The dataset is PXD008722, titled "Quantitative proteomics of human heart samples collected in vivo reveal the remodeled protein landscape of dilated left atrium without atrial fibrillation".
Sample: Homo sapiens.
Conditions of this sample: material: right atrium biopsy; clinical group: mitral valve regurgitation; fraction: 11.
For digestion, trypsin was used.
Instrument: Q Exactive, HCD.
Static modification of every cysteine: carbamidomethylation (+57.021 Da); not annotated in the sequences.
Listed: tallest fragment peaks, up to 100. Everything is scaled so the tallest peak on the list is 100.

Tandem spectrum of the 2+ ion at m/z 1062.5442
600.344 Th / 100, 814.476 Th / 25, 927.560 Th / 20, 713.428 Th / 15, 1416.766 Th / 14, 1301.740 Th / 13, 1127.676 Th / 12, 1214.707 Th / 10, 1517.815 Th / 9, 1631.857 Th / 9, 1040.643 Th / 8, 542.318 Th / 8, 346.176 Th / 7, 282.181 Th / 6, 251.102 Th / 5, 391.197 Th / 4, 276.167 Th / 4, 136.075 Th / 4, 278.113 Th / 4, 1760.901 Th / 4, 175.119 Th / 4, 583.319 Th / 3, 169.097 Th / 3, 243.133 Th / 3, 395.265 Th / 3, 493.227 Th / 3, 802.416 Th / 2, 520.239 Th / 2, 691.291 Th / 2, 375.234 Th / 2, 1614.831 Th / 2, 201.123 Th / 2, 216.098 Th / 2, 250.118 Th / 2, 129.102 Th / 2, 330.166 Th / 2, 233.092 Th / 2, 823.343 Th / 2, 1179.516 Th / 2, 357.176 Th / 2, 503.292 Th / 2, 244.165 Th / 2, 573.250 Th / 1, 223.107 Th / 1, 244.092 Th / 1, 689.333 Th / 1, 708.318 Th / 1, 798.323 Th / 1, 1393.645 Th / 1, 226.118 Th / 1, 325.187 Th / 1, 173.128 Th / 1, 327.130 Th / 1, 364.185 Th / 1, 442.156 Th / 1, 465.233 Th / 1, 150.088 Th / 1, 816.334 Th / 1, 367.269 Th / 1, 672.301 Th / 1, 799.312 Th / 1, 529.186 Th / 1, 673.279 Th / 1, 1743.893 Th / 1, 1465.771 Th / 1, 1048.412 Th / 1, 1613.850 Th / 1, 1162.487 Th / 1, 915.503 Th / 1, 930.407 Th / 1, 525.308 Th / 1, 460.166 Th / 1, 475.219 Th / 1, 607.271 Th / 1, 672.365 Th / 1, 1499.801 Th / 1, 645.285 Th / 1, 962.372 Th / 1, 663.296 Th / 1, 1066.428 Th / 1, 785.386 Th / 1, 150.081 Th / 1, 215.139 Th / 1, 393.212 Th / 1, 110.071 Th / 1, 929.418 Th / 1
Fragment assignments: 175.119 (y1 +R) | 276.167 (y2 +T) | 375.234 (y3 +V) | 503.292 (y4 +Q) | 600.344 (y5 +P) | 713.428 (y6 +I) | 814.476 (y7 +T) | 927.560 (y8 +L) | 1040.643 (y9 +L) | 1127.676 (y10 +S) | 1214.707 (y11 +S) | 1301.740 (y12 +S) | 1416.766 (y13 +D) | 1517.815 (y14 +T) | 1631.857 (y15 +N) | 1760.901 (y16 +E) | 251.102 (b2 +YS) | 364.185 (b3 +I) | 493.227 (b4 +E) | 607.271 (b5 +N) | 708.318 (b6 +T) | 823.343 (b7 +D) | 583.319 (y5-NH3) | 1499.801 (y14-H2O) | 1613.850 (y15-H2O) | 1614.831 (y15-NH3) | 233.092 (b2-H2O) | 346.176 (b3-H2O) | 475.219 (b4-H2O) | 691.291 (b6-NH3) | 1066.428 (b10-H2O) | 1179.516 (b11-H2O) | 1393.645 (b13-H2O) | 223.107 (a2) | 465.233 (a4) | 173.128 (internal SI-CO) | 201.123 (internal SI) | 215.139 (internal LT) | 216.098 (internal NT) | 226.118 (internal PQ) | 243.133 (internal IE) | 244.092 (internal EN) | 325.187 (internal PQV) | 330.166 (internal SIE) | 357.176 (internal IEN) | 460.166 (internal ENTD) | 136.075 (immonium Y)
Matches:
#1 YSIENTDSSSLLTIPQVTR	firm, 99%
Modifications: none | Precursor mass error: -0.4 ppm | Backbone bonds with an ion: 17 of 18 | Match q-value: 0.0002 | From protein: Titin (TTN, Q8WZ42) | Organism: Homo sapiens